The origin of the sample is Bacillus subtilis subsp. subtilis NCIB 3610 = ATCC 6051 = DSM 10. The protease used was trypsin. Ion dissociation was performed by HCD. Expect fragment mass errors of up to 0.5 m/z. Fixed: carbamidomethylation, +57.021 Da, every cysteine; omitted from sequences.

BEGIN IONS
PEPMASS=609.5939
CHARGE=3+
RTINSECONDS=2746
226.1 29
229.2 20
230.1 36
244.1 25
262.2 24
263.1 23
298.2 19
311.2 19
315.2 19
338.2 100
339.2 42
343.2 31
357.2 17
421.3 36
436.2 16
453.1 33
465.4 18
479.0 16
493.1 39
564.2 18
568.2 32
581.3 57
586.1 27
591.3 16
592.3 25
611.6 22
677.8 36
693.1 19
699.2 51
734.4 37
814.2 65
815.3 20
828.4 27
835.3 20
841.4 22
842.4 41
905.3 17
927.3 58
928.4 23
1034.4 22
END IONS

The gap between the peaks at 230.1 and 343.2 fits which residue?
Taking the difference yields 113.1, in agreement with leucine or isoleucine (L/I), residue mass 113.1.

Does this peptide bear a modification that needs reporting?
Nope.

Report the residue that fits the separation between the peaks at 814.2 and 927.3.
For a gap of 113.1, the match is leucine or isoleucine (L/I), with residue mass 113.1.

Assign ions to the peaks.
y2 at 338.2, y3 at 453.1, y4 at 568.2, y5 at 699.2, y6 at 814.2, y7 at 927.3, b2 at 230.1, b3 at 343.2, b5 at 586.1, y3-17 at 436.2, a3 at 315.2, y6 iso1 at 815.3, y7 iso1 at 928.4

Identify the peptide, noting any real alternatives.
{"NDIDQWQLDMDDYR": "99%"}

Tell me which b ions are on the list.
b2, b3 and b5.